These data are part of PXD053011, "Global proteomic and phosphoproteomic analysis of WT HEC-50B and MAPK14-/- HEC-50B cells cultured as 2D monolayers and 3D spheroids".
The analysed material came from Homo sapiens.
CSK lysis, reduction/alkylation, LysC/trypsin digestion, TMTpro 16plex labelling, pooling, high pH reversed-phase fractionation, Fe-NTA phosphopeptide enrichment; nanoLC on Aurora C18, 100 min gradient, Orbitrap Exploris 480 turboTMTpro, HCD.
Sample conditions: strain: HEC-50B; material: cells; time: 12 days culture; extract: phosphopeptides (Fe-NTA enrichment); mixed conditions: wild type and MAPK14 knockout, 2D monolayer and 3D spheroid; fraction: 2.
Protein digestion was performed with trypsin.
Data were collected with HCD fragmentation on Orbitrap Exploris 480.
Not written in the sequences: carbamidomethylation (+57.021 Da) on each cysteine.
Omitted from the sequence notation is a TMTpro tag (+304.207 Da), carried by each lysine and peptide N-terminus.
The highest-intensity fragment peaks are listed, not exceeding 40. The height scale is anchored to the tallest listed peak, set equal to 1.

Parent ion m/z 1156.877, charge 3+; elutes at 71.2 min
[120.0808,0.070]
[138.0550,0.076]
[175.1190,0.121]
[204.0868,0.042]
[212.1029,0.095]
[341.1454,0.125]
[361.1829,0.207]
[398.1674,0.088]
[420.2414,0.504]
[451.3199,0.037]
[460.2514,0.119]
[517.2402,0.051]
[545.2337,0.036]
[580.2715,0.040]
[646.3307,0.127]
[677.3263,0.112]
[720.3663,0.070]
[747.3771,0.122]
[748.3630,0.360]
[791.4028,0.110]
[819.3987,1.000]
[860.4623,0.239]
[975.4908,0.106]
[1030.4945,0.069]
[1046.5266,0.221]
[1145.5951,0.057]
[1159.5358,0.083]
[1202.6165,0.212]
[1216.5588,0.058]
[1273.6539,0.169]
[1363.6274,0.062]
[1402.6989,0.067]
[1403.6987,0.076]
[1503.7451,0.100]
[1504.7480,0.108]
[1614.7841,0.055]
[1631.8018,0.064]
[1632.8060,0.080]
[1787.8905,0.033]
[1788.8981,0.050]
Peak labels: {"y1 +R": 175.1190, "y3 +GE": 361.1829, "y4 +V": 460.2514, "y5 +W": 646.3307, "y6 +T": 747.3771, "y7 +L": 860.4623, "y8 +D": 975.4908, "y9 +A": 1046.5266, "y10 +V": 1145.5951, "y11 +G": 1202.6165, "y12 +A": 1273.6539, "y13 +E": 1402.6989, "y14 +T": 1503.7451, "y15 +Q": 1631.8018, "y17 +GV": 1787.8905, "b1 +D": 420.2414, "b3 +PC": 677.3263, "b4 +A": 748.3630, "b5 +A": 819.3987, "b7 +PN": 1030.4945, "b8 +E": 1159.5358, "b9 +G": 1216.5588, "b10 +F": 1363.6274, "y15-NH3": 1614.7841, "a4": 720.3663, "a5": 791.4028, "int PN": 212.1029, "int PNE": 341.1454, "int PNEG": 398.1674, "int PNEGF": 545.2337, "imm(F)": 120.0808, "y13 M+1": 1403.6987, "y14 M+1": 1504.7480, "y15 M+1": 1632.8060, "y17 M+1": 1788.8981}
Best match: DPCAAPNEGFCSAGVQTEAGVADLTWVGER
Estimated confidence: 99%
Lower-ranked matches: n/a
Share of listed intensity explained: 95%
Bonds covered: 23 of 29
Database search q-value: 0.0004
Protein: Methylosome protein WDR77 (WDR77, Q9BQA1)
Species: Homo sapiens
Stretches of unproven order: P2-C3, P6-N7, C11-A13, G14-V15, G28-E29